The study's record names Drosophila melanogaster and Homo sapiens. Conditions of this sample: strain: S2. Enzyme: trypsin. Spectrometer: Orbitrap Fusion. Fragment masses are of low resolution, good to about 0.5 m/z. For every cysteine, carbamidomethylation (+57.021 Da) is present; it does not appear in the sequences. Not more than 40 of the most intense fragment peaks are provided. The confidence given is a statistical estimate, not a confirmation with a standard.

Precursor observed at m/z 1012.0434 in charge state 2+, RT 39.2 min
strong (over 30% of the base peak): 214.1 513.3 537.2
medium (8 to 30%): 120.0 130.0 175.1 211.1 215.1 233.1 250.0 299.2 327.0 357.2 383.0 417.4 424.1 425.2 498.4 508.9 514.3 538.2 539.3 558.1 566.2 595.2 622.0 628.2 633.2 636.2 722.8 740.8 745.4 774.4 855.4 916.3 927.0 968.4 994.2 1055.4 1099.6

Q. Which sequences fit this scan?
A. (-17.03)-QVVNLVCQMLQVDPLKR (confident, 99%)

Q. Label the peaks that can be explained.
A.
y1+ 175.1
y4+ 513.3
y7+ 855.4
y8+ 968.4
y9+ 1099.6
b2+ 211.1
b4+ 424.1
b5+ 537.2
b6+ 636.2
b9+ 1055.4
y4+ M+1 514.3
b5+ M+1 538.2

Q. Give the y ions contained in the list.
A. y1, y4, y7, y8 and y9.

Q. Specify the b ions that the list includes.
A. b2, b4, b5, b6 and b9.

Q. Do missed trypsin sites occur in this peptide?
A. 1 skipped, after K16.

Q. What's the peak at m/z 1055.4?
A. mz=1055.4; ion=b9+; description=the first 9 residues (QVVNLVCQM), charge 1+